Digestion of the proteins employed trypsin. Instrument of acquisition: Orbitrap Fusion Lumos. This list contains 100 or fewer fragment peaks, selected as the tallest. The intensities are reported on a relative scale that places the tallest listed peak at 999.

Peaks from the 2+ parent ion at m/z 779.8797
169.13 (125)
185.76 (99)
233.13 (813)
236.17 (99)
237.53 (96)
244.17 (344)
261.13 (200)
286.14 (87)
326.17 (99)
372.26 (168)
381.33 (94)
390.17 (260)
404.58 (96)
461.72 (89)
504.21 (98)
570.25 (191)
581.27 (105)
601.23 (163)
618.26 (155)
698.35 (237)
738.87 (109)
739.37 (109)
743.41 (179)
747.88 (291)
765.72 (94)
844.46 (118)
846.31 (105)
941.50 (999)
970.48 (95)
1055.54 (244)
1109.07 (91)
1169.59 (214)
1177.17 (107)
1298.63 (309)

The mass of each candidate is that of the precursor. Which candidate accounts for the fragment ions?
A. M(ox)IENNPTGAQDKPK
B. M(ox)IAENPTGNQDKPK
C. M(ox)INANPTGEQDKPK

The answer is A, M(ox)IENNPTGAQDKPK. The number of matched b and y ions is 12 for A, 4 for B and 4 for C.

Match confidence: very strong
Identified fragments:
m/z 244.17: y2 +PK
m/z 372.26: y3 +K
m/z 743.41: y7
m/z 844.46: y8 +T
m/z 941.50: y9 +P
m/z 1055.54: y10 +N
m/z 1169.59: y11 +N
m/z 1298.63: y12 +E
m/z 261.13: b2 +M(ox)I
m/z 390.17: b3 +E
m/z 504.21: b4 +N
m/z 618.26: b5 +N
m/z 326.17: b3-CH4SO
m/z 601.23: b5-NH3
m/z 233.13: a2
m/z 747.88: prec-CH4SO++
m/z 570.25: internal-PTGAQD